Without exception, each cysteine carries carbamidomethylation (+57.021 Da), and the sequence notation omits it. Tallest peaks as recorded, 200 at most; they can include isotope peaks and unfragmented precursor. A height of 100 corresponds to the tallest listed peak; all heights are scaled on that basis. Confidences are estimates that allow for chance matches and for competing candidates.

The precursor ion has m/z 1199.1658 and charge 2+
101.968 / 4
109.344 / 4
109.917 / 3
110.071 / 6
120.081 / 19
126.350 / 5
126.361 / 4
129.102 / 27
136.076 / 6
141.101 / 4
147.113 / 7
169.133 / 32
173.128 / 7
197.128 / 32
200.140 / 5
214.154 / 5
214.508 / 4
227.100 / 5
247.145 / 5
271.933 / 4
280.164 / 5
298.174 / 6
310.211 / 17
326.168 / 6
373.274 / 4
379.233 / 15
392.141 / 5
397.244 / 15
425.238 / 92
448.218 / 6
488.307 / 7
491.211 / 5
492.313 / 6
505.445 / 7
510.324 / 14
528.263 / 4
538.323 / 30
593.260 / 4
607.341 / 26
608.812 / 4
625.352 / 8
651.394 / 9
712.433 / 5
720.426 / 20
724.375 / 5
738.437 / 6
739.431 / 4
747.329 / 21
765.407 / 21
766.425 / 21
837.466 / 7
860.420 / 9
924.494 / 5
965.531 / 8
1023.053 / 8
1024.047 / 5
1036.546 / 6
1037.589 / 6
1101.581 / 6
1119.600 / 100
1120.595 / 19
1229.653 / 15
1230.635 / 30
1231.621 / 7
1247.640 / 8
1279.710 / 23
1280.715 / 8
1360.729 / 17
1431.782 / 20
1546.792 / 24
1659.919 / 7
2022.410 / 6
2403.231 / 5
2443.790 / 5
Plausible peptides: {"SLPVLDLIDAIQPGSINYDLLK": "confident"}
Modified residues: none | Calculated mass: 2396.3203 Da | Backbone bonds with an ion: 15 of 21 | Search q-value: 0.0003 | Species: Homo sapiens | Termini: one end was not made by the enzyme
Peak labels: y10 at 1119.60, internal PVLD at 425.24, internal PV at 197.13, internal PV-CO at 169.13, internal PVLDL at 538.32, y11-NH3 at 1230.64, y1-H2O at 129.10, b6-H2O at 607.34, y14 at 1546.79, y6 at 765.41, b7-H2O at 720.43, y13 at 1431.78, y10+i at 1120.60, y12 at 1360.73, internal LPV at 310.21, b4 at 397.24, b4-H2O at 379.23, y11-H2O at 1229.65, b5 at 510.32, b6 at 625.35, y11 at 1247.64, y8 at 965.53, a2 at 173.13, y1 at 147.11, y15 at 1659.92, y4 at 488.31, b3 at 298.17, y10-H2O at 1101.58, imm Y at 136.08, b5-H2O at 492.31, b7 at 738.44, b10 at 1037.59, b3-H2O at 280.16, y3 at 373.27

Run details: Species in the dataset: Mycobacterium tuberculosis and Homo sapiens. Sample details: extract: FASP tryptic digest. Proteolysis: trypsin. Run on Q Exactive, fragmented with HCD.